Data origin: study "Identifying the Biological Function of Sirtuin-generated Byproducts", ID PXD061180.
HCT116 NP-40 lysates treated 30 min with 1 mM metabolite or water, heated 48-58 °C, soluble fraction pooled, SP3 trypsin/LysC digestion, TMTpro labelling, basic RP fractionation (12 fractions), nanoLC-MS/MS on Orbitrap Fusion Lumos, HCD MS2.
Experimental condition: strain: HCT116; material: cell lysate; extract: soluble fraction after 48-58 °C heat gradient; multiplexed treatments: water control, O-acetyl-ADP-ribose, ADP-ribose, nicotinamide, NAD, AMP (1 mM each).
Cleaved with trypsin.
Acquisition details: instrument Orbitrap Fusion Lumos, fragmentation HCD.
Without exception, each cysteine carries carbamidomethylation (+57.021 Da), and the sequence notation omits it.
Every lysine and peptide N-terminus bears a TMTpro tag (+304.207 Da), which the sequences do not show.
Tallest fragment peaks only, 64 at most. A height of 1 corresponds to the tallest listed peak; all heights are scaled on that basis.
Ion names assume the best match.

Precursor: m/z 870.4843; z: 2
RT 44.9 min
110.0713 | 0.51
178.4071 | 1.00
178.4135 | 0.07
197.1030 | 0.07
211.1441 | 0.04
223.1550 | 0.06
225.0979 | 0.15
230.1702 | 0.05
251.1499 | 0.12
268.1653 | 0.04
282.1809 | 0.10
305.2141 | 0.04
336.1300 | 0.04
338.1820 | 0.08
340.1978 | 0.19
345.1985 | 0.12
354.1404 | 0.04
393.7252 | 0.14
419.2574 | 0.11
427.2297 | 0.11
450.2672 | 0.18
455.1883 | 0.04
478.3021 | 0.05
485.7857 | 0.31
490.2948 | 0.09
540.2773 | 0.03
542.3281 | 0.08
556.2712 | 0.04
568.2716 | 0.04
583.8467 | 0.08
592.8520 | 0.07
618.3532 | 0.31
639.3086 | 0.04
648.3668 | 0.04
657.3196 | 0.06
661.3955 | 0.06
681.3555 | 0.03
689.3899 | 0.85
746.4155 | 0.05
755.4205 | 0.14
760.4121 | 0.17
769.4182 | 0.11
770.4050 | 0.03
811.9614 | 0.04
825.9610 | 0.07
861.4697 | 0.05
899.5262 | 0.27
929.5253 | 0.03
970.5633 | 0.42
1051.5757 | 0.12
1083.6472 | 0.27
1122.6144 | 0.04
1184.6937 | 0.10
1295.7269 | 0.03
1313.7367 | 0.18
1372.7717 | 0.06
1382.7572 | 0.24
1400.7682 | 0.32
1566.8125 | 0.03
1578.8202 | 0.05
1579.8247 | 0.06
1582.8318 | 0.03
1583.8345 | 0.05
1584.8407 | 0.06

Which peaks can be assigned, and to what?
110.0713 -> imm(H), 197.1030 -> int SH-CO, 211.1441 -> int PL, 223.1550 -> int HL-CO, 225.0979 -> int SH, 251.1499 -> int HL, 282.1809 -> int APL, 305.2141 -> intact tag, 336.1300 -> int ESH-H2O, 338.1820 -> int SHL, 340.1978 -> y3, 354.1404 -> int ESH, 419.2574 -> b1, 427.2297 -> y4, 455.1883 -> int TESH, 490.2948 -> b2, 556.2712 -> y5, 618.3532 -> b3, 639.3086 -> y6-H2O, 657.3196 -> y6, 661.3955 -> a4, 689.3899 -> b4, 760.4121 -> b12-H2O 2+, 769.4182 -> b12 2+, 770.4050 -> y7, 825.9610 -> b13 2+, 899.5262 -> b6, 970.5633 -> b7, 1051.5757 -> y10, 1083.6472 -> b8, 1122.6144 -> y11, 1184.6937 -> b9, 1295.7269 -> b10-H2O, 1313.7367 -> b10, 1372.7717 -> a11, 1382.7572 -> b11-H2O, 1400.7682 -> b11

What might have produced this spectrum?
{"NAQAPLALTESHLA": 0.99}

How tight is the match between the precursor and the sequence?
From the calculated m/z, 870.4842, an error of +0.1 ppm follows.

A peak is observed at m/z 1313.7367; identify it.
The peak at m/z 1313.7367 comes from b10, that is, the first 10 residues (NAQAPLALTE), charge 1+.